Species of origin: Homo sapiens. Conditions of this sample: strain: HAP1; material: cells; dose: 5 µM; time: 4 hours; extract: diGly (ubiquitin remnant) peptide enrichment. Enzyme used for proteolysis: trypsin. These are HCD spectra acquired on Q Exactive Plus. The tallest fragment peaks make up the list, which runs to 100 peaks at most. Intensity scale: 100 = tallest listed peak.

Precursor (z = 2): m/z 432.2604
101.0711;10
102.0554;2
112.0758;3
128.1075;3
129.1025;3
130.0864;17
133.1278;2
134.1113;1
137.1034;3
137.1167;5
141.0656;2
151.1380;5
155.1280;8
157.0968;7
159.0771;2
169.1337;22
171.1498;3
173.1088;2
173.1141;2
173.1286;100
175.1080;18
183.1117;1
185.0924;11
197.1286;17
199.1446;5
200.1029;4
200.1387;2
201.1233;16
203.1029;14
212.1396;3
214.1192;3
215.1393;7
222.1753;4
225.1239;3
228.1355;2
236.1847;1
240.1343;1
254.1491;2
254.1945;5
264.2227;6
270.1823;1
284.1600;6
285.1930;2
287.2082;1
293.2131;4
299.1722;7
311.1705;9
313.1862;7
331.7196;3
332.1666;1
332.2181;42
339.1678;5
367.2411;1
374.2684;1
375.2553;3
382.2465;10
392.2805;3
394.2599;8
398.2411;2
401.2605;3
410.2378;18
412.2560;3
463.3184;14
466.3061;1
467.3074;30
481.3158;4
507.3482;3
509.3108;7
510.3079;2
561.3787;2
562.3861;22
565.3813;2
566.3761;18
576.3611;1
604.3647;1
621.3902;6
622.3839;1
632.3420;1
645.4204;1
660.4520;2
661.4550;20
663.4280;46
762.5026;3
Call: ELNITAAK(+4) (prob. 90%)
Modifications: a SILAC label on K8; Elemental formula: C37H62[2H]4N10O13; Backbone bonds with an ion: 6 of 7; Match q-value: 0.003; Protein match: Small ribosomal subunit protein eS7 (RPS7, P62081); Protein's organism: Homo sapiens; Observed mass: 862.506 Da
Labelled peaks:
a1	102.0554
y1-H2O	133.1278
y1-NH3	134.1113
y1	151.1380
a2	215.1393
y2	222.1753
b2-H2O	225.1239
y3	293.2131
b3-H2O	339.1678
y4	394.2599
y5	507.3482
y6-NH3	604.3647
y6	621.3902